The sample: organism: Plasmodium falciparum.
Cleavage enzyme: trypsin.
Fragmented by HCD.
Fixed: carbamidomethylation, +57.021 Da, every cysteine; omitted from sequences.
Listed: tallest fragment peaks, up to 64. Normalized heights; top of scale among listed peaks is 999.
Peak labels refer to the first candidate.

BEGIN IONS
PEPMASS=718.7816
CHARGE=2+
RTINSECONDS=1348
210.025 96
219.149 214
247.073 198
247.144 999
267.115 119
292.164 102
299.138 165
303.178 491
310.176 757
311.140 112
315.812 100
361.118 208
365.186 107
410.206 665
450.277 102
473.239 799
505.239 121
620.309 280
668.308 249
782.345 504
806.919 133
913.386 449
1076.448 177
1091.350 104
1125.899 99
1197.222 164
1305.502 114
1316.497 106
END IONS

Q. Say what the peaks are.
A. 782.35 y6, 303.18 y2, 913.39 y7, 668.31 y5, 361.12 b3, 247.07 b2, 1076.45 y8, 505.24 y4

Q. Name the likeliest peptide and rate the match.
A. MDNYMNYSDQR
Match confidence: near certain

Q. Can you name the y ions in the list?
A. y2, y4, y5, y6, y7 and y8.

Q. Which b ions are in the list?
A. b2 and b3.